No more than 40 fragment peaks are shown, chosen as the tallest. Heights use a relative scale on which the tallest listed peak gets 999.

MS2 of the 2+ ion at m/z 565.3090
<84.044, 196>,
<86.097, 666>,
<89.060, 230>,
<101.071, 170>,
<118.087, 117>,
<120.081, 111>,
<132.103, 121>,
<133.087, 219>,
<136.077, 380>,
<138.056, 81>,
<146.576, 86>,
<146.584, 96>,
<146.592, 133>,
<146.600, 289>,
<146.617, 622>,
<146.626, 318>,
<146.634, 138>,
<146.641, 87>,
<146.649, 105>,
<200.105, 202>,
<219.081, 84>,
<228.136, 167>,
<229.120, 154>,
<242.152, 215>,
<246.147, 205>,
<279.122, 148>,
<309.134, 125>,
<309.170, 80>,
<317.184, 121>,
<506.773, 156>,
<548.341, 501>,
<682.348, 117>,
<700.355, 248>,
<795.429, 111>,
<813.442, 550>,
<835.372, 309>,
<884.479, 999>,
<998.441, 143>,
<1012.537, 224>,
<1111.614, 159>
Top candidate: IQLEDTLAQV
Confidence: 99%
PTMs: none
Molecular formula: C49H84N12O18
Calculated mass: 1128.6027 Da
Bond coverage: 5 of 9
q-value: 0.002
Measured neutral mass: 1128.603 Da
Order not shown by the fragments: I1-Q2, L3-T6
Peak identities: imm(E-H2O) 84.044; imm(L/I) 86.097; imm(Q) 101.071; y(1) 118.087; int(AQ) 200.105; y(2)-H2O 228.136; y(2)-NH3 229.120; b(2) 242.152; y(2) 246.147; y(3) 317.184; b(6)-H2O 682.348; b(6) 700.355; b(7)-H2O 795.429; b(7) 813.442; b(8) 884.479; b(9) 1012.537

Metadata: Sample from Homo sapiens. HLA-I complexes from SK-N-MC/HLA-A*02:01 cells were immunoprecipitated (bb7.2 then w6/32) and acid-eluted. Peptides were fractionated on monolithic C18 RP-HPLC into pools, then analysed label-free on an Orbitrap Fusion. Conditions of this sample: run type: fraction series; strain: SK-N-MC expressing HLA-A*02:01; material: cells; health: Ewing sarcoma; treatment: untreated; extract: HLA class I peptides (bb7.2 immunoprecipitation); fraction: 3. These peptides were analyzed without prior protease digestion. Measurements were performed with Orbitrap Fusion as the instrument.